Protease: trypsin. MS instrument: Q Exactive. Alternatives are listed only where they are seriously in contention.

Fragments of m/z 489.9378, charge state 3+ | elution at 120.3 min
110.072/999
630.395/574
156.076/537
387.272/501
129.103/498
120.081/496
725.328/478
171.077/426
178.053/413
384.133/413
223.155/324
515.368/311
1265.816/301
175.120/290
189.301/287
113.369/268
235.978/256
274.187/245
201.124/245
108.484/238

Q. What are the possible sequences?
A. DMHLLDIDKLVR - highly likely; or DMHILDIDKLVR - less likely
Leucine and isoleucine cannot be told apart here.

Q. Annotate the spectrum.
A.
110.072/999 imm(H)
630.395/574 y(5)
156.076/537 ?
387.272/501 y(3)
129.103/498 ?
120.081/496 ?
725.328/478 b(6)
171.077/426 ?
178.053/413 ?
384.133/413 b(3)
223.155/324 ?
515.368/311 y(4)
1265.816/301 ?
175.120/290 y(1)
189.301/287 ?
113.369/268 ?
235.978/256 ?
274.187/245 y(2)
201.124/245 ?
108.484/238 ?